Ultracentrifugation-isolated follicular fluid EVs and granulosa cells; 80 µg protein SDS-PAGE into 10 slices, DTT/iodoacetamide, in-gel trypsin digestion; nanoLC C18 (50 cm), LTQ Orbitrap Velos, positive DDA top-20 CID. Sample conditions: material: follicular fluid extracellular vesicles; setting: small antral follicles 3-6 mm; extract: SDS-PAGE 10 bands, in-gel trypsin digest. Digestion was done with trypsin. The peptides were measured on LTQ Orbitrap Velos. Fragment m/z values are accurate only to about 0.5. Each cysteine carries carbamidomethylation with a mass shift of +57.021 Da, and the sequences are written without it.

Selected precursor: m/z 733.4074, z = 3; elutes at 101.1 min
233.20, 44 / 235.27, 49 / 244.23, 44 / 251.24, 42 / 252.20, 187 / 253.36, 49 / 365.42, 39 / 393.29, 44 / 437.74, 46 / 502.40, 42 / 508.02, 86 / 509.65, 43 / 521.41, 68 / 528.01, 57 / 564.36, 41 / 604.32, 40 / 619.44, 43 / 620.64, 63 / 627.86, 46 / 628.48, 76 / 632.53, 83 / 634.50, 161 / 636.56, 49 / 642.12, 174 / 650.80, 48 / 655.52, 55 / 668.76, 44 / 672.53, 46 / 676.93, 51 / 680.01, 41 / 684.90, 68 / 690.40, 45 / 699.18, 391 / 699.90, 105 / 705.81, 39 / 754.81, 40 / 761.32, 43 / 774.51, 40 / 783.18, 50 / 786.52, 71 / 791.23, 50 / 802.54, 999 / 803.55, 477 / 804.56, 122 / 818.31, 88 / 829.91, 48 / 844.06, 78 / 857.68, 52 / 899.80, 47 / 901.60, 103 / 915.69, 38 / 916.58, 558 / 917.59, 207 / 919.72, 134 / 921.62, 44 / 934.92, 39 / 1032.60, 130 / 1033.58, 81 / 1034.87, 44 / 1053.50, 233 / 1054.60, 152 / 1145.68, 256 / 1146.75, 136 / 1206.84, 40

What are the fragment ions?
y3 393.29, b9-H2O++ 508.02, y4 521.41, y5 634.50, b11++ 642.12, b6 655.52, b12++ 699.18, b14++ 783.18, y7 802.54, y7 isotope 803.55, b7 818.31, b8-H2O 901.60, y8 916.58, y8 isotope 917.59, b8 919.72, b9 1032.60, b9 isotope 1033.58, y9 1053.50, y9 isotope 1054.60, b10 1145.68, b10 isotope 1146.75

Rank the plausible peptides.
ARWGLAYTLLHNPALQAFR
Estimated probability: 0.99
Competing matches: none

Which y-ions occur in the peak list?
y3, y4, y5, y7, y8 and y9.

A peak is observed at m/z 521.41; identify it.
The m/z 521.41 peak is y4, meaning the last 4 residues (QAFR), charge 1+.